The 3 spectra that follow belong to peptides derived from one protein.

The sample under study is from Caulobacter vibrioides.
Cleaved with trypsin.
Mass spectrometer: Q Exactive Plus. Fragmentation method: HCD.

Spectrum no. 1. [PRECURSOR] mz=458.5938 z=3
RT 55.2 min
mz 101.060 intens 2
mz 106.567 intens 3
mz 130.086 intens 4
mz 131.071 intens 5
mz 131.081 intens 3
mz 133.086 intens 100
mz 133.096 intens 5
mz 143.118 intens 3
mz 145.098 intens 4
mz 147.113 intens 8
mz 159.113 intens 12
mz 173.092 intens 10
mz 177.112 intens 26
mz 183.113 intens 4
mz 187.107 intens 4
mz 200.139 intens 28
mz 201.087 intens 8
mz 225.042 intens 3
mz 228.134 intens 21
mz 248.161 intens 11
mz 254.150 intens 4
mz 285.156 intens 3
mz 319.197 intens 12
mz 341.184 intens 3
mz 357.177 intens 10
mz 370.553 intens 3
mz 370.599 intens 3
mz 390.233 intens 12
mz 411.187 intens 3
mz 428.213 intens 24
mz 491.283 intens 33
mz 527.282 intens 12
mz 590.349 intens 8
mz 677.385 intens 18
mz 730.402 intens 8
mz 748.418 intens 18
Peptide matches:
#1 NLEAVVASVTAATK: 99%
Peak annotations:
- y1-NH3, 130.086
- int(TA-CO), 145.098
- y1, 147.113
- int(TA), 173.092
- y4-NH3(2+), 187.107
- a2, 200.139
- int(EA), 201.087
- b2, 228.134
- y2, 248.161
- y3, 319.197
- b3, 357.177
- y4, 390.233
- b4-NH3, 411.187
- b4, 428.213
- y5, 491.283
- b5, 527.282
- y6, 590.349
- y7, 677.385
- y8-H2O, 730.402
- y8, 748.418

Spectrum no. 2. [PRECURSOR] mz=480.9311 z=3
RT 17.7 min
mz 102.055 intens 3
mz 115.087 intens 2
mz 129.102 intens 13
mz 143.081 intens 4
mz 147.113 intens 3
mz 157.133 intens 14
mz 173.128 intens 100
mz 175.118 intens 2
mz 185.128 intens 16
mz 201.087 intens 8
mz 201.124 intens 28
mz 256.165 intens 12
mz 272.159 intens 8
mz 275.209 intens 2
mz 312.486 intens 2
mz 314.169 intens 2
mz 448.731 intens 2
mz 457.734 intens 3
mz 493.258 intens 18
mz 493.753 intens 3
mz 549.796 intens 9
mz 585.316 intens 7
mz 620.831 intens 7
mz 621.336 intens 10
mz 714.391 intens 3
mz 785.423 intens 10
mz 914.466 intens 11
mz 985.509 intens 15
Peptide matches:
#1 SLAALAEANTHSKK: 99%
Peak annotations:
- E immonium, 102.055
- int(AA-CO), 115.087
- y1-H2O, 129.102
- int(AA), 143.081
- y1, 147.113
- int(LA-CO), 157.133
- a2, 173.128
- int(LA), 185.128
- int(AE), 201.087
- b2, 201.124
- int(LAA), 256.165
- b3, 272.159
- y2, 275.209
- int(LAE), 314.169
- y8-H2O(2+), 448.731
- y8(2+), 457.734
- y9(2+), 493.258
- y10(2+), 549.796
- y11(2+), 585.316
- y12(2+), 620.831
- y12(2+) M+1, 621.336
- y6, 714.391
- y7, 785.423
- y8, 914.466
- y9, 985.509

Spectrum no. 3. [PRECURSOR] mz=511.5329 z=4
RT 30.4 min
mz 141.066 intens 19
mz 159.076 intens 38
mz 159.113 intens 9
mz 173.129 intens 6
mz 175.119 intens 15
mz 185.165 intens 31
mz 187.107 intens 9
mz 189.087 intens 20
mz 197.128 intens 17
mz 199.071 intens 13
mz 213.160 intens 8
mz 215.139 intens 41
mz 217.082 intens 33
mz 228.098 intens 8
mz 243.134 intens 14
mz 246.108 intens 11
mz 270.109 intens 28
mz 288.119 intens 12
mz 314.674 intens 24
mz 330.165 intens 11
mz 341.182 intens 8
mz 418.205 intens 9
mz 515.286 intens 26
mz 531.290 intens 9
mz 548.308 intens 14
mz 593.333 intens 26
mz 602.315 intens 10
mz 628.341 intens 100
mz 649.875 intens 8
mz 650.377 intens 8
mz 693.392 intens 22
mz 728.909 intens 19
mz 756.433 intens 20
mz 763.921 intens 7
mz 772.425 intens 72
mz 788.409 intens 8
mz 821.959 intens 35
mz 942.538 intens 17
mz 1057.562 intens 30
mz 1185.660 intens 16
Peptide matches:
#1 ASEIVSASIKDSVKPLNER: 99%
Peak annotations:
- b2-H2O, 141.066
- b2, 159.076
- int(VS-CO), 159.113
- y1, 175.119
- int(IV-CO), 185.165
- int(VS), 187.107
- int(SE-CO), 189.087
- int(SE-H2O), 199.071
- int(IV), 213.160
- int(EI-CO), 215.139
- int(SE), 217.082
- int(SAS-H2O), 228.098
- int(EI), 243.134
- int(SAS), 246.108
- b3-H2O, 270.109
- b3, 288.119
- y5(2+), 314.674
- int(SEI), 330.165
- y3, 418.205
- y14(3+), 515.286
- y4, 531.290
- y15(3+), 548.308
- y10(2+), 593.333
- y5, 628.341
- y11(2+), 649.875
- y11(2+) M+1, 650.377
- y12(2+), 693.392
- y13(2+), 728.909
- y6, 756.433
- y14(2+), 772.425
- y15(2+), 821.959
- y8, 942.538
- y9, 1057.562
- y10, 1185.660

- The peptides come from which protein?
  PHB granule-associated protein, phasin2 (CCNA_02242, A0A0H3CBK2).

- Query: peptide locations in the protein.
  SLAALAEANTHSKK (29-42), NLEAVVASVTAATK (43-56), ASEIVSASIKDSVKPLNER (114-132).

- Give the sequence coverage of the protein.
  They cover 33% of the protein, 47 of its 144 residues.